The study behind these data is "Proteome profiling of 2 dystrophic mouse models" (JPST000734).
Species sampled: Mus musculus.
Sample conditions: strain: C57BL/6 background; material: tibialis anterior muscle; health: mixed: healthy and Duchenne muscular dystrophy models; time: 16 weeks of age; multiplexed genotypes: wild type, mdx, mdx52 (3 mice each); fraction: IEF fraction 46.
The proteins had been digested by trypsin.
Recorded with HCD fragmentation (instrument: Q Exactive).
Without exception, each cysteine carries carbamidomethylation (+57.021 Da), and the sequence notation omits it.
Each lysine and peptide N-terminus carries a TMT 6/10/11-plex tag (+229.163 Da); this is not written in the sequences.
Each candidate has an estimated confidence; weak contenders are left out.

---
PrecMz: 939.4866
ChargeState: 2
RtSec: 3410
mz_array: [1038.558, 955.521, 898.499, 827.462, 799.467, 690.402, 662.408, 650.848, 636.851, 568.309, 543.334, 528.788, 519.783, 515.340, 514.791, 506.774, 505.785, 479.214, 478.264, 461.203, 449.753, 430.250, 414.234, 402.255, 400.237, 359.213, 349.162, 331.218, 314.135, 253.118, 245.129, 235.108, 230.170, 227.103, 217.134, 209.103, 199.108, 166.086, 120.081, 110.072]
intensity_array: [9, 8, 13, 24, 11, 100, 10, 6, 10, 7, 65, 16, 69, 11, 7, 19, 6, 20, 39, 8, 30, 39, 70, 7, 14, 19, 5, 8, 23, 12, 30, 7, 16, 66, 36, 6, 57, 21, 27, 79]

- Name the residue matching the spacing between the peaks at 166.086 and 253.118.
  The residue matching the gap of 87.032 is serine (S), residue mass 87.032.

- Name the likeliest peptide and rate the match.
  EAIFHAGTPFVPESF
Confidence in the match: almost certain

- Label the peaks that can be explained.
  m/z 110.072: H immonium
m/z 120.081: F immonium
m/z 166.086: y1
m/z 199.108: int TP
m/z 209.103: int HA
m/z 217.134: int PF-CO
m/z 227.103: int PE
m/z 230.170: intact tag
m/z 235.108: y2-H2O
m/z 245.129: int PF
m/z 253.118: y2
m/z 314.135: int PES
m/z 331.218: a1
m/z 359.213: b1
m/z 402.255: a2
m/z 430.250: b2
m/z 461.203: y4-H2O
m/z 478.264: b7²⁺
m/z 479.214: y4
m/z 515.340: a3
m/z 519.783: b8-H2O²⁺
m/z 528.788: b8²⁺
m/z 543.334: b3
m/z 568.309: b9-H2O²⁺
m/z 650.848: b10²⁺
m/z 662.408: a4
m/z 690.402: b4
m/z 799.467: a5
m/z 827.462: b5
m/z 898.499: b6
m/z 955.521: b7
m/z 1038.558: b8-H2O

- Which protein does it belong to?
  Myozenin-3 (Myoz3, Q8R4E4), residues 202 to 216.